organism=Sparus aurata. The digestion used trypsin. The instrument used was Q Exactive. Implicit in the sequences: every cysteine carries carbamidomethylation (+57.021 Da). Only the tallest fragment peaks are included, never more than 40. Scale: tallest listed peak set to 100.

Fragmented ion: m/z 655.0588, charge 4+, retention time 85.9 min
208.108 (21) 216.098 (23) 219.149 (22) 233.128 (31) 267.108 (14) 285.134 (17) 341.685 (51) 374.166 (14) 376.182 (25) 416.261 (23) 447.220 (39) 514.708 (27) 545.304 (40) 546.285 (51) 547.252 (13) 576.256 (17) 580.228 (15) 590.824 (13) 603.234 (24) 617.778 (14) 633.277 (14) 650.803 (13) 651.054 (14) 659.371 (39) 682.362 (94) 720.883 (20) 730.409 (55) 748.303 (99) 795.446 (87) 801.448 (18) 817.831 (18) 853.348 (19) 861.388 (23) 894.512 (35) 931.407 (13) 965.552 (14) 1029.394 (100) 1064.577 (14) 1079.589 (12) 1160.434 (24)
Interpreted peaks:
- 1029.394: b9-NH3
- 682.362: y5
- 795.446: y6
- 341.685: y5++
- 545.304: y4
- 894.512: y7
- 514.708: b9-H2O++
- 1160.434: b10-NH3
- 216.098: internal TN
- 416.261: y3
- 208.108: b2-H2O
- 720.883: y12++
- 853.348: b15-H2O++
- 817.831: b14-H2O++
- 580.228: b10-H2O++
- 651.054: precursor-NH3++++ isotope
- 965.552: y8
- 267.108: internal HE
- 590.824: y10++
- 547.252: internal PYTNA
- 650.803: precursor-NH3++++
- 1079.589: y9
Rank 1: QPSMTDRDDMPYTNAVIHEIQR
Assignment confidence: 0.90
Modified residues: none
Monoisotopic mass: 2616.2061 Da
Share of listed intensity explained: 57%
Bonds covered: 9 of 21
Observed mass: 2616.206 Da
Order not shown by the fragments: Q1-M10, P11-Y12, I20-R22